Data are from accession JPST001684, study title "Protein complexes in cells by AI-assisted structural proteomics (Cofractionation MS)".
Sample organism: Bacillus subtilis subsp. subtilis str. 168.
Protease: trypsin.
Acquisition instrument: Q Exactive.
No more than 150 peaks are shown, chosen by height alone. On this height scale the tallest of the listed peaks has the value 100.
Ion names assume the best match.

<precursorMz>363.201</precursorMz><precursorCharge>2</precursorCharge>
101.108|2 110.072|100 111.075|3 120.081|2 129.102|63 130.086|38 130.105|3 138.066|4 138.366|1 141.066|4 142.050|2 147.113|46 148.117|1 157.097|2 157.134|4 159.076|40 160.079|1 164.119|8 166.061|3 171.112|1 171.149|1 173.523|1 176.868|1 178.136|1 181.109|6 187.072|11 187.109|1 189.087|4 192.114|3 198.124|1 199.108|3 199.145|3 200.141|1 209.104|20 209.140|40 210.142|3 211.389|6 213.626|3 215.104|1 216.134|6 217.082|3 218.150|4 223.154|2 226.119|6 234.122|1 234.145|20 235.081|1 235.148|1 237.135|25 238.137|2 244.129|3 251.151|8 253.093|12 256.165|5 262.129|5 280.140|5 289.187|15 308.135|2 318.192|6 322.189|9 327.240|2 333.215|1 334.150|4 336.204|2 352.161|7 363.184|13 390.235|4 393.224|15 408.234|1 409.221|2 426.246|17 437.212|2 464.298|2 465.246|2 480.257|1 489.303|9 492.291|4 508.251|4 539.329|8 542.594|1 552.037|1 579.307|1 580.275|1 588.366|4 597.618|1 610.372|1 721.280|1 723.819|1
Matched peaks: {"101.108": "immonium K", "110.072": "immonium H", "111.075": "immonium H M+1", "129.102": "y1-H2O", "130.086": "y1-NH3", "130.105": "y1-H2O M+1", "147.113": "y1", "148.117": "y1 M+1", "159.076": "a2", "160.079": "a2 M+1", "181.109": "int HA-CO", "187.072": "b2", "200.141": "y2-H2O", "209.104": "int HA", "213.626": "y4²⁺", "218.150": "y2", "223.154": "int LH-CO", "251.151": "int LH", "280.140": "int HAA", "289.187": "y3", "322.189": "int ALH", "393.224": "int ALHA", "408.234": "y4-H2O", "409.221": "y4-NH3", "426.246": "y4", "437.212": "b4", "480.257": "a5", "508.251": "b5", "539.329": "y5", "610.372": "y6"}
Suggested sequence: DALHAAK
Chance of being right: 99%
Intensity explained: 63%
Bonds covered: 6 of 6
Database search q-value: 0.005
From protein: Putative phosphatase YxeH (yxeH, P54947)